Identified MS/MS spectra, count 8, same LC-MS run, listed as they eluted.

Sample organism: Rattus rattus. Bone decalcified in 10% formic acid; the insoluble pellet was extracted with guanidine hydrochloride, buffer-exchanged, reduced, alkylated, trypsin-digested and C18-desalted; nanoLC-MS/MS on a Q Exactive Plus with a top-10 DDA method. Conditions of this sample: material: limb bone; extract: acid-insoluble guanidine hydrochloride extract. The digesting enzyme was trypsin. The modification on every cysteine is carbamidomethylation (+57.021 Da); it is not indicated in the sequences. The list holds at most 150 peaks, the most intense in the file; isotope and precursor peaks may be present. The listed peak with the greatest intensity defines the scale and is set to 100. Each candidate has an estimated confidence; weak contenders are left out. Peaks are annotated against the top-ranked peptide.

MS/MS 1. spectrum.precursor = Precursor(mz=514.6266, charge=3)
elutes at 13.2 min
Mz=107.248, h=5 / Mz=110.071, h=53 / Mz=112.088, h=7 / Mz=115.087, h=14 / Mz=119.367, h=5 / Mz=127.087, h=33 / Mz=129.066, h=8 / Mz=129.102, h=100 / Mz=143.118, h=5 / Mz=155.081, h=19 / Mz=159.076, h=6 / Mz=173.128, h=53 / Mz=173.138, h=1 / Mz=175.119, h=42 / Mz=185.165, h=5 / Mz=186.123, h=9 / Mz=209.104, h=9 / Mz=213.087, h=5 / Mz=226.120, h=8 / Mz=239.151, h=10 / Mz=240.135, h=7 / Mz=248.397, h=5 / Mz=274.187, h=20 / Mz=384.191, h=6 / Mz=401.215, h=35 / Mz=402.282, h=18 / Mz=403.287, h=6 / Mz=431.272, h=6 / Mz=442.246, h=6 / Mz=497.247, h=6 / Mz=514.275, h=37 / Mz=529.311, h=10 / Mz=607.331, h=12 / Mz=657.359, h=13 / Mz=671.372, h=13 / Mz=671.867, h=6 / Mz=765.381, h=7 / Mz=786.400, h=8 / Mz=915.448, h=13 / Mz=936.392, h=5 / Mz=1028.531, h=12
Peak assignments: 175.119 [y1]; 401.215 [y3]; 529.311 [y4]; 657.359 [y5]; 786.400 [y6]; 915.448 [y7]; 1028.531 [y8]; 607.331 [y10^2+]; 671.372 [y11^2+]; 384.191 [y3-NH3]; 173.128 [a2]; 112.088 [imm. R-NH3]
Proposed sequence: SLKGKLEEQKPER
ID confidence: 0.99
Next best: -
Mods: none; Mass error: +0.4 ppm; Matched intensity: 35%; Bonds covered: 9 of 12

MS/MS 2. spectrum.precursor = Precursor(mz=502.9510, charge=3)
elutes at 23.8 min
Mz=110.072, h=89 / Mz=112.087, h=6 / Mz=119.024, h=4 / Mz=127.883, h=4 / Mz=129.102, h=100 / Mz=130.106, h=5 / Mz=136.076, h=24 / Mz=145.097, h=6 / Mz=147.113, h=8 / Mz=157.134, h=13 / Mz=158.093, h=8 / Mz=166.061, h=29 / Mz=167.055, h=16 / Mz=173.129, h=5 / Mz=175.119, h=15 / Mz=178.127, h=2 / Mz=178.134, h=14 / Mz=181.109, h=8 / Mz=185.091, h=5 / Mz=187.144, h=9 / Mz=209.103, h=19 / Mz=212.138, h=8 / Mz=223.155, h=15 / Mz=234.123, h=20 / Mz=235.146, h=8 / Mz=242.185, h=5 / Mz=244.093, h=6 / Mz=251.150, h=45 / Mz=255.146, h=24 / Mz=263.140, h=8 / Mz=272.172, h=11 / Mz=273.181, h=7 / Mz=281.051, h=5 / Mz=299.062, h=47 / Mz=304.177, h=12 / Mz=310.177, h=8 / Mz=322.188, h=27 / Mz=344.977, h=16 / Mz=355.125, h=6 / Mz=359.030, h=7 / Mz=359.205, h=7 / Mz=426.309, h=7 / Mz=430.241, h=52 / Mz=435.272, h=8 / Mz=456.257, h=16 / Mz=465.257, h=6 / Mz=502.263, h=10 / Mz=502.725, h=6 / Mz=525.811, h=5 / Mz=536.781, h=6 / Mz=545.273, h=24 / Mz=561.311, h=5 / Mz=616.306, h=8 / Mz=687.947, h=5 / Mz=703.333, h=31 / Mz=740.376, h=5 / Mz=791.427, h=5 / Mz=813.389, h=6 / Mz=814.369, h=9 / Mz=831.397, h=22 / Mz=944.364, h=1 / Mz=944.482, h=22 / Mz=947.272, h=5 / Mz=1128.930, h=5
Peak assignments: 175.119 [y1]; 272.172 [y2]; 359.205 [y3]; 430.241 [y4]; 545.273 [y5]; 616.306 [y6]; 703.333 [y7]; 831.397 [y8]; 944.482 [y9]; 465.257 [y13^3+]; 251.150 [b2]; 322.188 [b3]; 435.272 [b4]; 158.093 [y1-NH3]; 255.146 [y2-NH3]; 813.389 [y8-H2O]; 814.369 [y8-NH3]; 304.177 [b3-H2O]; 273.181 [b5-H2O^2+]; 223.155 [a2]; 181.109 [internal-HA-CO]; 185.091 [internal-SP]; 209.103 [internal-HA]; 242.185 [internal-LK]; 426.309 [internal-ALKL]; 110.072 [imm. H]; 112.087 [imm. R-NH3]
Proposed sequence: LHALKLQSADASPR
ID confidence: 0.99
Next best: -
Mods: none; Mass error: -0.2 ppm; Matched intensity: 53%; Bonds covered: 13 of 13

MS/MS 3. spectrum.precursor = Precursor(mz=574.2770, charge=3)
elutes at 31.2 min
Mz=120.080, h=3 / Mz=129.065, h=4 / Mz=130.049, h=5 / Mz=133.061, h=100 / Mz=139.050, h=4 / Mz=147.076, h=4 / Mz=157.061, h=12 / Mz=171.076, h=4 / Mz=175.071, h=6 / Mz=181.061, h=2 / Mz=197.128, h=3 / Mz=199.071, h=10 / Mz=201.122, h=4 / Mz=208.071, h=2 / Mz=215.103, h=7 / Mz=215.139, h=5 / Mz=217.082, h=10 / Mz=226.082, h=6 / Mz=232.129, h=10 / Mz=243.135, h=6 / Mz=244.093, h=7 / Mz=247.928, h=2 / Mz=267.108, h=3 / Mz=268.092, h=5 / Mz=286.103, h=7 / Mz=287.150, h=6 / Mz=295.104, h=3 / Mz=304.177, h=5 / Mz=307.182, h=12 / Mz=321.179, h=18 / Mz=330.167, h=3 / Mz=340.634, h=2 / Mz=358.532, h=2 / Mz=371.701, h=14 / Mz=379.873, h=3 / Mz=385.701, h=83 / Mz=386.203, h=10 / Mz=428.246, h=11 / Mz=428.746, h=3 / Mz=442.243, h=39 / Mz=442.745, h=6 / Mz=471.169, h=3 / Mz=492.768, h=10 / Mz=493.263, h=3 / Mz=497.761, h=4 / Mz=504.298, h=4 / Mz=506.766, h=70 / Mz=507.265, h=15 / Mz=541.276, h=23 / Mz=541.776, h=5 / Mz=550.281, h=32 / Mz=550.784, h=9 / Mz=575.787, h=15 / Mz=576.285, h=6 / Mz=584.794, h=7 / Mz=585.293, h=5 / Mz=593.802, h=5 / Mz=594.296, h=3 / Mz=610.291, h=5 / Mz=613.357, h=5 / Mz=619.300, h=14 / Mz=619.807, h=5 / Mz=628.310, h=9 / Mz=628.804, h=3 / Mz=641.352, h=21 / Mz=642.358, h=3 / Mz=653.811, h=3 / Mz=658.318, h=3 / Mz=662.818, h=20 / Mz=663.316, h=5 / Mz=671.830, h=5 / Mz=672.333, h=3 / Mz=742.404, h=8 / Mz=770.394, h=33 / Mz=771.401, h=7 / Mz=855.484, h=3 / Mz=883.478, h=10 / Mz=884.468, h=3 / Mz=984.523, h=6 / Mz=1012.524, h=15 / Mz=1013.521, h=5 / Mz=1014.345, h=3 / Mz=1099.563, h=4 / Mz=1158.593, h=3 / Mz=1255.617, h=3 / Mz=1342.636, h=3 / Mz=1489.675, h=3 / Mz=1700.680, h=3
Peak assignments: 133.061 [y1]; 232.129 [y2]; 304.177 [b2]; 504.298 [b4]; 641.352 [b5]; 321.179 [b5^2+]; 770.394 [b6]; 385.701 [b6^2+]; 883.478 [b7]; 442.243 [b7^2+]; 1012.524 [b8]; 506.766 [b8^2+]; 1099.563 [b9]; 550.281 [b9^2+]; 593.802 [b10^2+]; 215.103 [y2-NH3]; 287.150 [b2-NH3]; 497.761 [b8-H2O^2+]; 541.276 [b9-H2O^2+]; 584.794 [b10-H2O^2+]; 1255.617 [b11-H2O]; 628.310 [b11-H2O^2+]; 1342.636 [b12-H2O]; 671.830 [b12-H2O^2+]; 613.357 [a5]; 742.404 [a6]; 855.484 [a7]; 984.523 [a8]; 147.076 [internal-SS-CO]; 157.061 [internal-SS-H2O]; 175.071 [internal-SS]; 199.071 [internal-ES-H2O]; 201.122 [internal-IS]; 215.139 [internal-EL-CO]; 217.082 [internal-ES]; 243.135 [internal-EL]; 267.108 [internal-HE]; 330.167 [internal-LES]; 120.080 [imm. F]; 386.203 [b6^2+ isotope]; 442.745 [b7^2+ isotope]; 507.265 [b8^2+ isotope]; 541.776 [b9-H2O^2+ isotope]; 550.784 [b9^2+ isotope]; 585.293 [b10-H2O^2+ isotope]; 642.358 [b5 isotope]; 672.333 [b12-H2O^2+ isotope]; 771.401 [b6 isotope]; 1013.521 [b8 isotope]
Proposed sequence: FRISHELESSSSEVN
ID confidence: 0.99
Next best: -
Mods: none; Mass error: +1.6 ppm; Matched intensity: 76%; Bonds covered: 10 of 14

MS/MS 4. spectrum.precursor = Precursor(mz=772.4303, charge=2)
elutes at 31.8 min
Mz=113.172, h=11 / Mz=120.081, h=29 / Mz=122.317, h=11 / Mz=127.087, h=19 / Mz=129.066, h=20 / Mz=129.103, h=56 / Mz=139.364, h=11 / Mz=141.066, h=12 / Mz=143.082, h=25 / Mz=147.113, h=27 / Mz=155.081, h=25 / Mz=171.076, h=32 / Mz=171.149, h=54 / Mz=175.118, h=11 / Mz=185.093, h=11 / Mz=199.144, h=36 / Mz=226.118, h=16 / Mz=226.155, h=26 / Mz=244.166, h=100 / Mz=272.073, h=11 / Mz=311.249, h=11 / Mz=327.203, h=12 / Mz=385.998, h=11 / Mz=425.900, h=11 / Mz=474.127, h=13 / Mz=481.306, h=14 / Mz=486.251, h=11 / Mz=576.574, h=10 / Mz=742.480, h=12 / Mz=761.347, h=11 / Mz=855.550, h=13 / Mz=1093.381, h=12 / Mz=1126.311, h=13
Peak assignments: 147.113 [y1]; 244.166 [y2]; 742.480 [y7]; 199.144 [b2]; 327.203 [b3]; 129.103 [y1-H2O]; 226.155 [y2-H2O]; 171.149 [a2]
Proposed sequence: VVQCSDLGLKTVPK
ID confidence: 0.90
Next best: -
Mods: only the fixed ones; Mass error: +1.3 ppm; Matched intensity: 46%; Bonds covered: 5 of 13

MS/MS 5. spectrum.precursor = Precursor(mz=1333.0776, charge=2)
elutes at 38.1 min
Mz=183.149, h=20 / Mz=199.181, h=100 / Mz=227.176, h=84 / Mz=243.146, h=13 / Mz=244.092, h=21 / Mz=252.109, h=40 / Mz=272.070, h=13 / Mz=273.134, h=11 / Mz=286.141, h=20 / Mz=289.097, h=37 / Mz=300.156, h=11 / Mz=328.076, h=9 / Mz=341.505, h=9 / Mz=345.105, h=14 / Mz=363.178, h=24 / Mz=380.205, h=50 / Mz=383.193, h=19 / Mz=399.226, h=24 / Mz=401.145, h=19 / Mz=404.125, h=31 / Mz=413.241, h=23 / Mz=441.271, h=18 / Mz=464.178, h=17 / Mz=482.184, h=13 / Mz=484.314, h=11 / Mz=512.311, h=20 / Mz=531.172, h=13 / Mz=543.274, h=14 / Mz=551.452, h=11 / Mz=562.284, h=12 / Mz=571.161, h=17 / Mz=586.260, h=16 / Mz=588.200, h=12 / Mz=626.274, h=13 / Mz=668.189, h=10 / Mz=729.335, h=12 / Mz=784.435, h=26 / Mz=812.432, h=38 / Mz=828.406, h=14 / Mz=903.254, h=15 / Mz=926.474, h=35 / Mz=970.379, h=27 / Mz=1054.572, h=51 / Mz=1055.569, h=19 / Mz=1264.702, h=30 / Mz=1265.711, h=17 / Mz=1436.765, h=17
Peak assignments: 482.184 [y4]; 227.176 [b2]; 441.271 [b4]; 512.311 [b5]; 812.432 [b7]; 926.474 [b8]; 1054.572 [b9]; 1264.702 [b11]; 1436.765 [b13]; 464.178 [y4-H2O]; 199.181 [a2]; 484.314 [a5]; 784.435 [a7]; 243.146 [internal-NK]; 244.092 [internal-DQ]; 252.109 [internal-HN]; 286.141 [internal-VDA]; 289.097 [internal-CQ]; 345.105 [internal-DDN]; 380.205 [internal-HNK]; 383.193 [internal-PIGD]; 399.226 [internal-IVDA]; 404.125 [internal-DCQ]; 1055.569 [b9 isotope]; 1265.711 [b11 isotope]
Proposed sequence: LIVDAYHNKPIGDQDDNDCQDGY
ID confidence: 0.90
Next best: -
Mods: only the fixed ones; Mass error: +0.3 ppm; Matched intensity: 70%; Bonds covered: 9 of 22

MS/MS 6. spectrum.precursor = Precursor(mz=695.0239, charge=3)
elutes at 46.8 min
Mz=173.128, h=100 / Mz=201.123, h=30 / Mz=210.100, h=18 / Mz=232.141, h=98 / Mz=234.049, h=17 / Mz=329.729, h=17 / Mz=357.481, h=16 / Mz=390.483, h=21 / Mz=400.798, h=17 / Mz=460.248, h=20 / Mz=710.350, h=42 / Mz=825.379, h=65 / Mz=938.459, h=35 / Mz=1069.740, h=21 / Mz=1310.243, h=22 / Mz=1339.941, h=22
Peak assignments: 232.141 [y2]; 460.248 [y4]; 710.350 [y6]; 825.379 [y7]; 938.459 [y8]; 201.123 [b2]; 173.128 [a2]
Proposed sequence: SLTDKTEKELLDSYIDGR
ID confidence: 0.90
Next best: -
Mods: none; Mass error: +0.9 ppm; Matched intensity: 70%; Bonds covered: 6 of 17

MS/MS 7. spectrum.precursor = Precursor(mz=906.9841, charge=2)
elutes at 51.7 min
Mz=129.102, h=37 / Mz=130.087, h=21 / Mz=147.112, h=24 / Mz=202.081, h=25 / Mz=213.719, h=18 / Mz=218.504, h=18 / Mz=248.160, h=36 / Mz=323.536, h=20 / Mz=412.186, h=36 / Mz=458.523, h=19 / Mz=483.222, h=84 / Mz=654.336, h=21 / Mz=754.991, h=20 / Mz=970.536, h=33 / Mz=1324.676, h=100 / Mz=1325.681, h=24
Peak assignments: 147.112 [y1]; 248.160 [y2]; 412.186 [b4]; 483.222 [b5]; 1324.676 [b12]; 129.102 [y1-H2O]; 130.087 [y1-NH3]; 654.336 [b12-NH3^2+]; 202.081 [internal-SN]; 1325.681 [b12 isotope]
Proposed sequence: [Gln->pyro-Glu]-QVSNAIVRFPNDQLTK
ID confidence: 0.90
Next best: -
Mods: cyclisation to pyroglutamate on the N-terminus; Mass error: +0.4 ppm; Matched intensity: 76%; Bonds covered: 5 of 15

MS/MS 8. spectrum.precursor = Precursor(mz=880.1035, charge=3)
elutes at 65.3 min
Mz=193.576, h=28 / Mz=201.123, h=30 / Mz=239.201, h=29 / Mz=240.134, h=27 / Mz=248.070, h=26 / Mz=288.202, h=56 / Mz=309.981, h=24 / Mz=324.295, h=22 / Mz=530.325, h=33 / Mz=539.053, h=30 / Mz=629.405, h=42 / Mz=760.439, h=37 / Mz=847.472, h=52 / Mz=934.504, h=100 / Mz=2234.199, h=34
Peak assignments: 288.202 [y2]; 530.325 [y4]; 629.405 [y5]; 760.439 [y6]; 847.472 [y7]; 934.504 [y8]; 201.123 [internal-LS]; 248.070 [internal-SC]
Proposed sequence: TKDLQAICGLSCDELSSMVLELR
ID confidence: 0.90
Next best: -
Mods: only the fixed ones; Mass error: +2.8 ppm; Matched intensity: 66%; Bonds covered: 6 of 22